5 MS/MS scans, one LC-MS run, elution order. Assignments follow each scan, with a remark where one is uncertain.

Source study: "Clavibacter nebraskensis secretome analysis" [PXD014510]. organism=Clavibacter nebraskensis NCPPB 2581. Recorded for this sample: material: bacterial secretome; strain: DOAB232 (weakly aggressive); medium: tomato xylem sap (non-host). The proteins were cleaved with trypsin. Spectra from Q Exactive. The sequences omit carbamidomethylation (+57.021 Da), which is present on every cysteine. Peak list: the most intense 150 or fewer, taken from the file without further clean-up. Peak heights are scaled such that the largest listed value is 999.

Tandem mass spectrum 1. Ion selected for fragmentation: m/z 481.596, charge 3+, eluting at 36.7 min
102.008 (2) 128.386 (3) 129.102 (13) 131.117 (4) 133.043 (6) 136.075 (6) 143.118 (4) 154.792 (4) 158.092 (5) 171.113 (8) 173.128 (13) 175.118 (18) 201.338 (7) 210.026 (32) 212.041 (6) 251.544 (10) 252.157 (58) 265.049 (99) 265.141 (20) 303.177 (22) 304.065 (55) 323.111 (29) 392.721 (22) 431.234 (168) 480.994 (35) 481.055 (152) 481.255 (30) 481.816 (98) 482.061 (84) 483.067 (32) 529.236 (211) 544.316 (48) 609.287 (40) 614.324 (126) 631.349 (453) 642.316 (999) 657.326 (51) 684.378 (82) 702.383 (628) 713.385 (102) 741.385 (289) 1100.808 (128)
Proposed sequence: DRGEALVASLQQR
Assignment confidence: very strong, 99%
From protein: Fe3+-siderophore ABC transporter,substrate binding protein (CMN_00335, A0AAI8ZG53)
Organism: Clavibacter nebraskensis
Peak assignments: internal VA-CO (143.118); y1-NH3 (158.092); internal VA (171.113); y1 (175.118); y2 (303.177); y7-NH3 2+ (392.721); y3 (431.234); b5 (529.236); y4 (544.316); y5-NH3 (614.324); y5 (631.349); b6 (642.316); y6-H2O (684.378); y6 (702.383); b7 (741.385)

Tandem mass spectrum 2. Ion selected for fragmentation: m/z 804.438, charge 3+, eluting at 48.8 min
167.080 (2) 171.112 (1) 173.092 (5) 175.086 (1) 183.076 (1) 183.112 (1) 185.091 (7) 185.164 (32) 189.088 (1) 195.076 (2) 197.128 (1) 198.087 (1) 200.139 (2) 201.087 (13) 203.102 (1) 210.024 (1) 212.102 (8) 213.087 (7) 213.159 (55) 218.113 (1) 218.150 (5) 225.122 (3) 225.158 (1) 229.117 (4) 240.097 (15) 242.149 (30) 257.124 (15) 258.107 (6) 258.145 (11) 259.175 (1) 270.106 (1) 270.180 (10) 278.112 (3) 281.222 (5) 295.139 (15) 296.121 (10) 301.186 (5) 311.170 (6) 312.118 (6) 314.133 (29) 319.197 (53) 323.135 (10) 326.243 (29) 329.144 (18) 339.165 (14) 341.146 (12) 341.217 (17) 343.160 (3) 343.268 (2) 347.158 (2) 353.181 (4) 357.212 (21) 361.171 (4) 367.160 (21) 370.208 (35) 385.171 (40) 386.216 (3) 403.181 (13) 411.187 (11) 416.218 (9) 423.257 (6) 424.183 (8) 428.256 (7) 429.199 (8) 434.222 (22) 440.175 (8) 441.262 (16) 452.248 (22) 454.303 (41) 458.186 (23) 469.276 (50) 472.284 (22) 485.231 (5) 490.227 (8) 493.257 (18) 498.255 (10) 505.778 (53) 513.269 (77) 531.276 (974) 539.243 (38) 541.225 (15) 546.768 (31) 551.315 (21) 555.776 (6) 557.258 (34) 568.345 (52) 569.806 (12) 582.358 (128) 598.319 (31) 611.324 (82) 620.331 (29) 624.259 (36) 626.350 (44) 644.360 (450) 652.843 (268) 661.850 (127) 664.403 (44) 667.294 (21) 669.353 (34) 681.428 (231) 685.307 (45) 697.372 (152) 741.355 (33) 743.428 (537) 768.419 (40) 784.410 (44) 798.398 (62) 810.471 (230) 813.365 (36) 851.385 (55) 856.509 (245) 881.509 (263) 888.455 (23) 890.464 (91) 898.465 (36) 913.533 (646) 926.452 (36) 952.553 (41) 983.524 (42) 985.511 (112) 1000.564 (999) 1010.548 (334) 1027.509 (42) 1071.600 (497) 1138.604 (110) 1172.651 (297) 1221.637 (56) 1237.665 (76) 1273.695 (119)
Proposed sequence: IVIQQVEAEQTTASGLVIPDTAK
Assignment confidence: very strong, 99%
From protein: Co-chaperonin GroES (groES, A0AAI8ZK14)
Organism: Clavibacter nebraskensis
Peak assignments: internal GL (171.112); internal TA (173.092); internal EA-H2O (183.076); internal PD-CO (185.091); a2 (185.164); y2-H2O (200.139); internal EA (201.087); internal TT (203.102); internal PD (213.087); b2 (213.159); y2 (218.150); internal VE (229.117); internal EQ-H2O (240.097); internal IQ (242.149); internal QQ (257.124); internal EQ (258.107); internal SGL (258.145); internal GLV (270.180); internal PDT-H2O (296.121); y3-H2O (301.186); internal PDT (314.133); y3 (319.197); b3 (326.243); internal AEQ (329.144); internal VIQ (341.217); internal SGLV (357.212); internal TTAS (361.171); internal IQQ (370.208); internal PDTA (385.171); internal VEAE (429.199); y4 (434.222); b4 (454.303); internal EAEQ (458.186); internal VIQQ (469.276); internal QQVE (485.231); y5-H2O (513.269); y5 (531.276); b5 (582.358); y6-H2O (626.350); y6 (644.360); b6-NH3 (664.403); b6 (681.428); y7 (743.428); b7 (810.471); y8 (856.509); b8 (881.509); y9 (913.533); y10 (1000.564); b9 (1010.548); y11 (1071.600); b10 (1138.604); y12 (1172.651); b11-H2O (1221.637); y13 (1273.695)

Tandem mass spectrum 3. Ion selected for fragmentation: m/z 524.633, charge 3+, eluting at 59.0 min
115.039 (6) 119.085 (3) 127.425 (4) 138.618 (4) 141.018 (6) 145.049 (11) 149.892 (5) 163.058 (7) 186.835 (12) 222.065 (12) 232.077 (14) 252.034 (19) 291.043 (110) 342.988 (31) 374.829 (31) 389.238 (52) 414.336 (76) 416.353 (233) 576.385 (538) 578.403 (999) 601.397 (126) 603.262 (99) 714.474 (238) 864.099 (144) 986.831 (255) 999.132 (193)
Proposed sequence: ACGVSQAALLVLLEK
Assignment confidence: strong, 90%
From protein: Conserved secreted protein (wcqK, A0AAI8ZHB2)
Organism: Clavibacter nebraskensis
Peak assignments: b2 (232.077); y3 (389.238); y5 (601.397); b6 (603.262); y6 (714.474)

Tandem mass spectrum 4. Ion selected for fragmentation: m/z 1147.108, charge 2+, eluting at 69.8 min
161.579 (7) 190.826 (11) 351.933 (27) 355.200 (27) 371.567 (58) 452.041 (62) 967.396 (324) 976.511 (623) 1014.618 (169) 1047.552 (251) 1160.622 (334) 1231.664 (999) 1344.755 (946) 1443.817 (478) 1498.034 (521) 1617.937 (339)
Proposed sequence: SAGVSDYGLVIALATAAQESTLR
Assignment confidence: strong, 90%
From protein: Conserved secreted protein,peptidoglycan-binding (CMN_01850, A0AAI8ZIZ0)
Organism: Clavibacter nebraskensis
Peak assignments: y9 (976.511); y10 (1047.552); y11 (1160.622); y12 (1231.664); y13 (1344.755); y14 (1443.817)

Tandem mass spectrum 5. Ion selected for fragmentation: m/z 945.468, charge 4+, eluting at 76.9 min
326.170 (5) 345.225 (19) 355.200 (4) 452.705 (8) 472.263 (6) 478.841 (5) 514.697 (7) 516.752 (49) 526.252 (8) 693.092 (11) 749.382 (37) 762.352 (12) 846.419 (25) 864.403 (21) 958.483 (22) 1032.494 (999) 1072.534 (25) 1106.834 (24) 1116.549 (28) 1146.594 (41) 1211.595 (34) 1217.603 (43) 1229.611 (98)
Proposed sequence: GTPVSTTCAQLLPDLAEFGLGFASEALPADTSTDGLR
Assignment confidence: weak, 60%
Other contenders: another sequence or form - weak, 40%
Peak assignments: internal LPD (326.170); y3 (345.225); b4 (355.200); y10 2+ (516.752); internal PDLAE (526.252); y7 (749.382); y8 (864.403); y10 (1032.494); b11 (1116.549); b12-H2O (1211.595); b12 (1229.611)